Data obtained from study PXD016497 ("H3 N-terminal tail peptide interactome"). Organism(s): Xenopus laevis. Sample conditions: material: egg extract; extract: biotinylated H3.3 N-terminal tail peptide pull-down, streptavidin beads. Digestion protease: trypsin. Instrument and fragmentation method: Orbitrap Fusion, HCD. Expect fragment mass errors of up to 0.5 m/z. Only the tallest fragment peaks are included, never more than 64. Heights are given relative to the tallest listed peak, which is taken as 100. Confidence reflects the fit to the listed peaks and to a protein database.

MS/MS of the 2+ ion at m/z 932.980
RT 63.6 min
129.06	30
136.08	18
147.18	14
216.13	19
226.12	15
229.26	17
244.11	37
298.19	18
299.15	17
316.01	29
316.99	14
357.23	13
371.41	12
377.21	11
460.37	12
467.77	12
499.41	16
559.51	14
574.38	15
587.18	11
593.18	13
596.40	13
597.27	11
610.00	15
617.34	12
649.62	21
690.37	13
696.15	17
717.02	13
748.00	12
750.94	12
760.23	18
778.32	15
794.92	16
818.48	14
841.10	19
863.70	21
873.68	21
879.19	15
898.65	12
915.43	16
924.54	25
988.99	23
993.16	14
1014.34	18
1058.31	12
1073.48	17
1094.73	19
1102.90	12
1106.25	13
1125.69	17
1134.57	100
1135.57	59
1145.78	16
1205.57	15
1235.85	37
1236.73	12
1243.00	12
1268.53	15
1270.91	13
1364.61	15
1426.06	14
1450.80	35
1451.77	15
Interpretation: LDSVSQTPSSYIETLPK
Probability correct: 99%
Theoretical neutral mass: 1863.9466 Da | Share of listed intensity explained: 42% | Species: Xenopus laevis | Observed mass: 1863.945 Da
Fragment ions: y1-H2O = 129.06; imm(Y) = 136.08; y1 = 147.18; y2-H2O = 226.12; b2 = 229.26; y2 = 244.11; b3-H2O = 298.19; b3 = 316.01; y3 = 357.23; y5 = 587.18; y7 = 863.70; b9 = 915.43; y10 = 1134.57; y10 iso1 = 1135.57; y11 = 1235.85; y11 iso1 = 1236.73; y13 = 1450.80; y13 iso1 = 1451.77